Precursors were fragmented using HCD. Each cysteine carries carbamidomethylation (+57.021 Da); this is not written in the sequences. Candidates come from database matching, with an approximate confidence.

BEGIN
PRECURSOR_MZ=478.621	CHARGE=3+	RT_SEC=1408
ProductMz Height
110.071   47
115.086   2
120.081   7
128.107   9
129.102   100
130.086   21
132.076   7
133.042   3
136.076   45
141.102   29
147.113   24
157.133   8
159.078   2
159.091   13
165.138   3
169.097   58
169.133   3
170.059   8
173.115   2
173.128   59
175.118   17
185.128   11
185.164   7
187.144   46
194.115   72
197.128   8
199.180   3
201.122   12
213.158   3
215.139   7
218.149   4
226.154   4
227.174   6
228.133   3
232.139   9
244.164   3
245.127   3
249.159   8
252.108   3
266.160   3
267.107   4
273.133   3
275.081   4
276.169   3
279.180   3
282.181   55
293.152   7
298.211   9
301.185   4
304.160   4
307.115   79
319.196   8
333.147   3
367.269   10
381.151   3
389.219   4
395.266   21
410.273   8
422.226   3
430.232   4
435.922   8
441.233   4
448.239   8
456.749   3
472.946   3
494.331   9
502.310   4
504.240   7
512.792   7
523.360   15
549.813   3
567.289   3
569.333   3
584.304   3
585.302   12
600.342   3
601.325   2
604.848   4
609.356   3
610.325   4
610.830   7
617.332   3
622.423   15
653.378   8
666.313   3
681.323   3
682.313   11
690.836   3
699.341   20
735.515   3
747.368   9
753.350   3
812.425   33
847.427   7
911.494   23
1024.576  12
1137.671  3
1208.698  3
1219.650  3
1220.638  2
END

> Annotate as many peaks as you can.
* 147.11 = y1
* 218.15 = y2
* 319.20 = y3
* 448.24 = y4
* 585.30 = y5
* 293.15 = y5++
* 699.34 = y6
* 812.43 = y7
* 911.49 = y8
* 1024.58 = y9
* 512.79 = y9++
* 569.33 = y10++
* 1208.70 = y11
* 604.85 = y11++
* 653.38 = y12++
* 435.92 = y12+++
* 226.15 = b2
* 410.27 = b4
* 523.36 = b5
* 622.42 = b6
* 735.52 = b7
* 129.10 = y1-H2O
* 130.09 = y1-NH3
* 201.12 = y2-NH3
* 301.19 = y3-H2O
* 430.23 = y4-H2O
* 567.29 = y5-H2O
* 682.31 = y6-NH3
* 279.18 = b3-H2O
* 197.13 = b4-NH3++
* 549.81 = b10-NH3++
* 600.34 = b11-NH3++
* 472.95 = precursor-NH3+++
* 282.18 = internal-PAL
* 298.21 = internal-ALL
* 381.15 = internal-NHE
* 395.27 = internal-PALL
* 494.33 = internal-PALLV
* 110.07 = imm H

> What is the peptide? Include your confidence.
KPALLVLNHETAK
Confidence in the match: 0.99